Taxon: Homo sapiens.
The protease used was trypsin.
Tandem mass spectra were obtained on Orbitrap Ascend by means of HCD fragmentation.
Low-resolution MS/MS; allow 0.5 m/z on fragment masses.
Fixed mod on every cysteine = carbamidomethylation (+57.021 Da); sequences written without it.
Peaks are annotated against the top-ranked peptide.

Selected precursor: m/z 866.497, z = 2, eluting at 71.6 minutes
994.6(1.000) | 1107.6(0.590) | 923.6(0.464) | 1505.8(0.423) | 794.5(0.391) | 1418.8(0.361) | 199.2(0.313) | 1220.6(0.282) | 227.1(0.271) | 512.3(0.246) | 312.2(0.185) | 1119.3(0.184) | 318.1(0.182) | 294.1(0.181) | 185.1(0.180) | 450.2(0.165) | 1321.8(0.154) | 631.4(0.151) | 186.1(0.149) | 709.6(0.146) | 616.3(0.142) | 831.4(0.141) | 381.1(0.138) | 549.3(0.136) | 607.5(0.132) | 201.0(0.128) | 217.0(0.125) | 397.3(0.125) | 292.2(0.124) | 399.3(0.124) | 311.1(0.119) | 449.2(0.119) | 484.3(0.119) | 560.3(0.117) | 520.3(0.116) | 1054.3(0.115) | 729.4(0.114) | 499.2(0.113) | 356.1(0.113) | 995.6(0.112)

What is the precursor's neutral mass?
1730.979 Da [(m/z − 1.00728) × 2].

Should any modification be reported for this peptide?
Yes: a heavy SILAC label on R15.

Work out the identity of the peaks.
185.1 y1
199.2 a2
227.1 b2
397.3 y3
484.3 a5
512.3 b5
560.3 y4
607.5 b6-18
631.4 y5
794.5 y6
923.6 y7
994.6 y8
995.6 y8+i
1107.6 y9
1220.6 y10
1321.8 y11
1418.8 y12
1505.8 y13

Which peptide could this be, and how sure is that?
IISPTLLAEYAYVLR(+10.01)
Probability: 0.99

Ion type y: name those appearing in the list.
y1, y3, y4, y5, y6, y7, y8, y9, y10, y11, y12 and y13.

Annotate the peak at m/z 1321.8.
m/z 1321.8 corresponds to y11, i.e. the last 11 residues (TLLAEYAYVLR), charge 1+.

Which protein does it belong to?
tRNA (guanine-N(7)-)-methyltransferase (METTL1, Q9UBP6), residues 175 to 189.